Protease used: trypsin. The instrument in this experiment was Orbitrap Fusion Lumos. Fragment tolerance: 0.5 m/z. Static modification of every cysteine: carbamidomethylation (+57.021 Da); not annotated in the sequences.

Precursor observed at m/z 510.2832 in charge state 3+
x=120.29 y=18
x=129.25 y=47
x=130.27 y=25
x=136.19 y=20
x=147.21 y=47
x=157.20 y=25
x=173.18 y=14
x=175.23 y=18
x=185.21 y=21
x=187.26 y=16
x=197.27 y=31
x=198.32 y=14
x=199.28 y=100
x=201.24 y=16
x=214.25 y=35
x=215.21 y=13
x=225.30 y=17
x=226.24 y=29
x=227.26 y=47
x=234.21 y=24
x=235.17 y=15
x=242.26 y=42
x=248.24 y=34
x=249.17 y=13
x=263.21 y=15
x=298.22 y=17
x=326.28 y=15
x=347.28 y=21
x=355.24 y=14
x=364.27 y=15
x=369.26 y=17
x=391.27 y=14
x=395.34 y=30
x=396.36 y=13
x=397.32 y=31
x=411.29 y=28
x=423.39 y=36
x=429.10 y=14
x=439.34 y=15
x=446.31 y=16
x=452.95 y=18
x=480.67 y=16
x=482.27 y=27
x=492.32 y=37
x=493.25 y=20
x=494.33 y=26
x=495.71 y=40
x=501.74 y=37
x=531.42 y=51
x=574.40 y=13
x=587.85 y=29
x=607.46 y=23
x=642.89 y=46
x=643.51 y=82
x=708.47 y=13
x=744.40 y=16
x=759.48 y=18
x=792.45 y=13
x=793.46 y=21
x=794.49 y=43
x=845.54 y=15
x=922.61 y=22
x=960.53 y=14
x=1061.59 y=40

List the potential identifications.
ILQITDTHLFAEK
Reliability: very high

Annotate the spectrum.
a2 at 199.28, y9²⁺ at 531.42, y1-H2O at 129.25, b2 at 227.26, y1 at 147.21, y9 at 1061.59, y7²⁺ at 423.39, y10²⁺ at 587.85, y4 at 494.33, y5 at 607.46, b8 at 922.61, y3 at 347.28, b8-H2O²⁺ at 452.95, Imm-F at 120.29, y6 at 744.40, y8²⁺ at 480.67, y7 at 845.54, y8 at 960.53, b3 at 355.24, y12²⁺ at 708.47

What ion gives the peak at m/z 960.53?
Peak m/z 960.53 -> y8: the last 8 residues (DTHLFAEK), charge 1+.